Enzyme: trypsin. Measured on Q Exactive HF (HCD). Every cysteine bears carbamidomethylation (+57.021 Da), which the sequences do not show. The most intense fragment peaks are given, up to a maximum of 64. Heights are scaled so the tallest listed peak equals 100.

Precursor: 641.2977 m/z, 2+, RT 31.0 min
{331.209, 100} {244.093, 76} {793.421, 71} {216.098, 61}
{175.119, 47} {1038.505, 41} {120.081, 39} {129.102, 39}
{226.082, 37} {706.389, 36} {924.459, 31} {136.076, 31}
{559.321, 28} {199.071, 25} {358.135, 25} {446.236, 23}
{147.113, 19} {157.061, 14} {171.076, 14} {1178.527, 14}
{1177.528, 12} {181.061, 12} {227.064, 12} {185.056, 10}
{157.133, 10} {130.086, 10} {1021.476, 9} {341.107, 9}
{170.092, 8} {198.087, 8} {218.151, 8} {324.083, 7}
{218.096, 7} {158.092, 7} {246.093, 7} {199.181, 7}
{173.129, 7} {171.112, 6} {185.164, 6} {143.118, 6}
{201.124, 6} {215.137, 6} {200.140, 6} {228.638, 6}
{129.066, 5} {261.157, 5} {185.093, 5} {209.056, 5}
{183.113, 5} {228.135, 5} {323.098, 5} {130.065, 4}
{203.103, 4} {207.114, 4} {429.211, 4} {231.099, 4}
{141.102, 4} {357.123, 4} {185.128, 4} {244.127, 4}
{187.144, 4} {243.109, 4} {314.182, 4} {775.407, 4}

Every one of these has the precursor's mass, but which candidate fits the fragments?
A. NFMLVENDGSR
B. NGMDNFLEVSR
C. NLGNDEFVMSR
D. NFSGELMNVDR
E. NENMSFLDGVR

E, peptide NENMSFLDGVR. The b and y ion matches total 1 for A, 1 for B, 2 for C, 1 for D and 10 for E.

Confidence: near certain
Fragment annotation: y1 = 175.119, y3 = 331.209, y4 = 446.236, y5 = 559.321, y6 = 706.389, y7 = 793.421, y8 = 924.459, y9 = 1038.505, b2 = 244.093, b3 = 358.135, y1-17 = 158.092, y3-17 = 314.182, y4-17 = 429.211, y7-18 = 775.407, y9-17 = 1021.476, b2-18 = 226.082, b2-17 = 227.064, b3-17 = 341.107, a2 = 216.098, NM-28 internal = 218.096, NM internal = 246.093, immonium F = 120.081